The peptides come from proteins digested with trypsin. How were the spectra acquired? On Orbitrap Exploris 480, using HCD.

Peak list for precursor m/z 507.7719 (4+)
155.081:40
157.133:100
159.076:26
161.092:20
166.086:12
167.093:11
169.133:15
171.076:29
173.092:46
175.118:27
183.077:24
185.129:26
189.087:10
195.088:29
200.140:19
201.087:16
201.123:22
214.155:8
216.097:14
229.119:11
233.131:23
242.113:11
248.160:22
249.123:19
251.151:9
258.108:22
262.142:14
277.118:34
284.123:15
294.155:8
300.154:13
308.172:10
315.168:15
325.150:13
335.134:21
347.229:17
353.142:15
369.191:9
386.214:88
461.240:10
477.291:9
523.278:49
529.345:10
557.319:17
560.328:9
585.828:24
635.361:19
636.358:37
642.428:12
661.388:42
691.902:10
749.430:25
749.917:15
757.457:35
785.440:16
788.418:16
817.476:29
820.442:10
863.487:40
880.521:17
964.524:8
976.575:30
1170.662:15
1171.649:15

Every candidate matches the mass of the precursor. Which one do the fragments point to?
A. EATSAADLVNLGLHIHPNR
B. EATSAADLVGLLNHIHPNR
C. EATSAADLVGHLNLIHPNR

Option C. A count of matched b and y ions gives 12 for A, 13 for B and 15 for C.

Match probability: 0.99
Annotation:
a2	173.092
y1	175.118
b2-H2O	183.077
b2	201.087
int AAD	258.108
y4²⁺	262.142
b3-H2O	284.123
int VGH	294.155
int ADL	300.154
int GHL	308.172
y3-NH3	369.191
y3	386.214
y4	523.278
y9²⁺	557.319
y10²⁺	585.828
y11²⁺	635.361
y5	636.358
y12²⁺	691.902
y6	749.430
y15²⁺	820.442
y7	863.487
y8	976.575
y10	1170.662
Further peaks fit a co-eluting peptide: AIFEVM[Oxidation]GVTNVVTK, 3+, precursor 508.61. Ions: b2 185.129, y2 248.160, y3 347.229, b4 461.240, y6 661.388, y8 817.476